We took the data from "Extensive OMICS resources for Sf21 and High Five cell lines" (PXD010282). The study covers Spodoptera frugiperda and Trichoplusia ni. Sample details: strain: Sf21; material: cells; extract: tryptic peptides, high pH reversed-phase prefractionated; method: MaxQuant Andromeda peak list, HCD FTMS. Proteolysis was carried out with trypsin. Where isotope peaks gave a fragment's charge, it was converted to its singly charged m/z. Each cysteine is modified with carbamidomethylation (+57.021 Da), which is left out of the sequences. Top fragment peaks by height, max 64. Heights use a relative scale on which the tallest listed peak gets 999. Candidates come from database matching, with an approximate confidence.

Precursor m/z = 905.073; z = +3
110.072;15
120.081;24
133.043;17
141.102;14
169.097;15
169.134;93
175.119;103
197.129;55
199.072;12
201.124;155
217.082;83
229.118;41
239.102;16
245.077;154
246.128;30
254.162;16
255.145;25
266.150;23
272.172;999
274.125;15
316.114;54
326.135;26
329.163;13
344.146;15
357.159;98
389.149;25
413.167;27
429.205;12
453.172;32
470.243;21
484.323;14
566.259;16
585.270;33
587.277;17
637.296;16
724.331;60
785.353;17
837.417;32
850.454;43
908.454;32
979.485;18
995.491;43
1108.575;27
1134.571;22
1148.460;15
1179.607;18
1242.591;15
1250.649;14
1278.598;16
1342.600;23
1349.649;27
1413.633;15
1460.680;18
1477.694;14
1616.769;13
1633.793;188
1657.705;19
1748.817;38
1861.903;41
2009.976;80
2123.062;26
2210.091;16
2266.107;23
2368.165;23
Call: DEAPVCIDEATM(ox)DAALSALHEADPR
Reliability: confident, 99%
Close rivals: -
Chemical formula: C111H177N31O44S2
Cleavages seen: 14 of 24
Residues whose order the peaks leave open: D1-E2, V5-I7, D8-D13, E21-D23
Marked peaks:
110.072;15 (imm H)
120.081;24 (unassigned)
133.043;17 (imm C(cam))
141.102;14 (int(AP-CO))
169.097;15 (int(AP))
169.134;93 (int(PV-CO))
175.119;103 (y1)
197.129;55 (int(PV))
199.072;12 (unassigned)
201.124;155 (int(LS))
217.082;83 (a2)
229.118;41 (int(ID))
239.102;16 (unassigned)
245.077;154 (b2)
246.128;30 (unassigned)
254.162;16 (y2-H2O)
255.145;25 (y2-NH3)
266.150;23 (unassigned)
272.172;999 (y2)
274.125;15 (unassigned)
316.114;54 (b3)
326.135;26 (unassigned)
329.163;13 (unassigned)
344.146;15 (unassigned)
357.159;98 (int(PVC))
389.149;25 (int(CID))
413.167;27 (b4)
429.205;12 (unassigned)
453.172;32 (int(HEAD))
470.243;21 (int(PVCI))
484.323;14 (unassigned)
566.259;16 (unassigned)
585.270;33 (int(PVCID))
587.277;17 (y5)
637.296;16 (unassigned)
724.331;60 (y6)
785.353;17 (b7)
837.417;32 (y7)
850.454;43 (unassigned)
908.454;32 (y8)
979.485;18 (unassigned)
995.491;43 (y9)
1108.575;27 (y10)
1134.571;22 (unassigned)
1148.460;15 (unassigned)
1179.607;18 (y11)
1242.591;15 (unassigned)
1250.649;14 (y12)
1278.598;16 (unassigned)
1342.600;23 (unassigned)
1349.649;27 (unassigned)
1413.633;15 (unassigned)
1460.680;18 (unassigned)
1477.694;14 (unassigned)
1616.769;13 (unassigned)
1633.793;188 (unassigned)
1657.705;19 (unassigned)
1748.817;38 (unassigned)
1861.903;41 (unassigned)
2009.976;80 (unassigned)
2123.062;26 (unassigned)
2210.091;16 (unassigned)
2266.107;23 (unassigned)
2368.165;23 (unassigned)